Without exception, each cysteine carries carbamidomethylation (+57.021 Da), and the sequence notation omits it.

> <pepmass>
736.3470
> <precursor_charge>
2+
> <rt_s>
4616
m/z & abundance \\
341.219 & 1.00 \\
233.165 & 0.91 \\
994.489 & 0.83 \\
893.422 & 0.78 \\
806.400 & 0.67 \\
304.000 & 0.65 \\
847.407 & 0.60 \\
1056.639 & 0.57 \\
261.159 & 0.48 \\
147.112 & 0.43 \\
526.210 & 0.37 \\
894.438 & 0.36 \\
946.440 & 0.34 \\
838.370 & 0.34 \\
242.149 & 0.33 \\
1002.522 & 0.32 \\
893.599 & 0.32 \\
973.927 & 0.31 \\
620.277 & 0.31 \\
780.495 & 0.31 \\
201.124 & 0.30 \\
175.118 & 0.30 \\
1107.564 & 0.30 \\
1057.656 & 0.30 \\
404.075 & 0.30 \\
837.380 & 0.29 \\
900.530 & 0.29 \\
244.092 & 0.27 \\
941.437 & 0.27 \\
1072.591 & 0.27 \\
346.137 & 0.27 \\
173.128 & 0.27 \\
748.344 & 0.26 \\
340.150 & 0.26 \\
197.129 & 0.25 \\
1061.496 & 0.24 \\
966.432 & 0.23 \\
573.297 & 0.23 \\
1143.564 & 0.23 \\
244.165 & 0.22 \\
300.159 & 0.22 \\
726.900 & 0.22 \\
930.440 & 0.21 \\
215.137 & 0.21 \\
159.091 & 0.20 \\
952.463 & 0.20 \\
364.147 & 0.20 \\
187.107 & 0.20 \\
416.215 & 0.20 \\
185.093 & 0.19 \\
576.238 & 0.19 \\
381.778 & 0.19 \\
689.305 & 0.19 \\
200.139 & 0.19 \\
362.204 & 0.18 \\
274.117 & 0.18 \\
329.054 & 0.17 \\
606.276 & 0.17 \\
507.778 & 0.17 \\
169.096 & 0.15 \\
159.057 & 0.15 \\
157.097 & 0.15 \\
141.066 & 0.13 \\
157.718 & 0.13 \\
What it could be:
- [Gln->pyro-Glu]-QDLADVVQVCEGR, fairly confident
Mods: cyclisation to pyroglutamate on the N-terminus
Theoretical neutral mass: 1470.6773 Da
Cleavages seen: 7 of 12
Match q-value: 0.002
Protein match: Cytoplasmic dynein 1 heavy chain 1 (DYNC1H1, E1BDX8)
Protein positions: 4454-4466
Observed mass: 1470.679 Da
Residues the ladder does not order: Q1-L3, V9-G12
Ions assigned: y1 (175.118), b3 (340.150), b5 (526.210), y5 (620.277), y6 (748.344), y7 (847.407), y9 (1061.496)
Probable co-eluting peptide: TSQVYLIVQVPPK/2 at m/z 736.43, with y1 (147.112), y2 (244.165), y3 (341.219), b4 (416.215), y7 (780.495), y9 (1056.639)

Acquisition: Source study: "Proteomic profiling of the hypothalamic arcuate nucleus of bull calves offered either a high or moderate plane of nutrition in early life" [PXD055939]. Species sampled: Bos taurus. Tissue homogenised with beads, protein extracted and digested with the PreOmics iST kit; peptides in 3% acetonitrile/0.1% formic acid analysed by label-free nanoLC-MS/MS on an M-Class UPLC coupled to a Q Exactive HF-X; MaxQuant/Andromeda search. Sample conditions: material: hypothalamic arcuate nucleus. Proteins were digested with trypsin. Fragmentation | HCD.